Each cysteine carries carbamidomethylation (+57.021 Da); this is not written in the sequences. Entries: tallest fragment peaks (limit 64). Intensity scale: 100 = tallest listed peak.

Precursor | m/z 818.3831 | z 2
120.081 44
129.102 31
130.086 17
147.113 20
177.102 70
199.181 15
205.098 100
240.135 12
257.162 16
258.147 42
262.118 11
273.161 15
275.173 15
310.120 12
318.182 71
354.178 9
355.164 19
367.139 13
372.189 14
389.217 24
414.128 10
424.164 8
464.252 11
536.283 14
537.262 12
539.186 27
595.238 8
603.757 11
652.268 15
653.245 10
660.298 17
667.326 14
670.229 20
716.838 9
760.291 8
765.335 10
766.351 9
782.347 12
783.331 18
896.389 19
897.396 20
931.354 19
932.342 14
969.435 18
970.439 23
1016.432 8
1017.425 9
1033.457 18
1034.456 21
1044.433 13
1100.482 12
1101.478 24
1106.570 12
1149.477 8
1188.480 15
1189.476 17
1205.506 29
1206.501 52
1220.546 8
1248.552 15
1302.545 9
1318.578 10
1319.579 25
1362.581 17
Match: GFLIGDHNDMFNQK
Confidence: 99%
Intensity explained: 58%
Taxon: Mus musculus
Observed mass: 1634.752 Da
Order not shown by the fragments: G1-F2, G5-D6
Matched peaks:
Imm-F: 120.081
y1-H2O: 129.102
y1-NH3: 130.086
y1: 147.113
a2: 177.102
b2: 205.098
y2-H2O: 257.162
y2-NH3: 258.147
internal FN: 262.118
y2: 275.173
b3: 318.182
internal DHN: 367.139
y3-NH3: 372.189
y3: 389.217
y4: 536.283
y5: 667.326
y6-NH3: 765.335
y6: 782.347
y7: 896.389
y7 isotope: 897.396
b9: 969.435
y8-NH3: 1016.432
y8: 1033.457
y8 isotope: 1034.456
b10: 1100.482
y10-NH3: 1188.480
y10-NH3 isotope: 1189.476
y10: 1205.506
y11: 1318.578

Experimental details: The sample was taken from Mus musculus. Sample conditions: material: liver; extract: carbamyl-lysine peptide immunoenrichment. Proteins were digested with trypsin. Note that the data were acquired on Orbitrap Fusion Lumos with HCD fragmentation.